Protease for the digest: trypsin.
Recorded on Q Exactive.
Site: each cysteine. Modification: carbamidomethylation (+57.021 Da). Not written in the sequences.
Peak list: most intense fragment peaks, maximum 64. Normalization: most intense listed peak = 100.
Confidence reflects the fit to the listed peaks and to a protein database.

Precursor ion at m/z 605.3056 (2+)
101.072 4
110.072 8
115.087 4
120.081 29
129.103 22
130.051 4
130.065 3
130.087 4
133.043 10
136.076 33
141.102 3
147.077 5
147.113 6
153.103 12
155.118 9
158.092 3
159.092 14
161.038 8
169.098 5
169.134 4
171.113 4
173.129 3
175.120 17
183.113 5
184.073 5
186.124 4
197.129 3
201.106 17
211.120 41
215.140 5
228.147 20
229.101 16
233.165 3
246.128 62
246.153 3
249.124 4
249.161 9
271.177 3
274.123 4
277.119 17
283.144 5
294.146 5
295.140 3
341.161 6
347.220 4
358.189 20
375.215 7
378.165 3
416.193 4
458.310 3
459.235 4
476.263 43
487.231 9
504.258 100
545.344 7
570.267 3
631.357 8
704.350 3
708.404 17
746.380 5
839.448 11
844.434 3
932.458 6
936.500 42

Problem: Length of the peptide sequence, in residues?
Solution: 10 residues.

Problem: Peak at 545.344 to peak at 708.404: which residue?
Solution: The gap amounts to 163.060; the matching residue is tyrosine (Y) at residue mass 163.063.

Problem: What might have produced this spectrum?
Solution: CLPMYSGLLR (0.90)

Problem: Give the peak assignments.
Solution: {"175.120": "y1", "458.310": "y4", "545.344": "y5", "708.404": "y6", "839.448": "y7", "936.500": "y8", "274.123": "b2", "158.092": "y1-NH3", "271.177": "y2-NH3", "133.043": "a1", "246.128": "a2", "136.076": "imm. Y"}

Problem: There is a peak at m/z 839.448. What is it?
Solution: m/z 839.448 represents y7, namely the last 7 residues (MYSGLLR), charge 1+.

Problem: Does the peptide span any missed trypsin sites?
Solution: Missed sites: 0.

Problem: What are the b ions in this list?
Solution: b2.

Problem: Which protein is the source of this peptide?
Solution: Uncharacterized protein (NCU02494, Q7SG70), residues 529 to 538.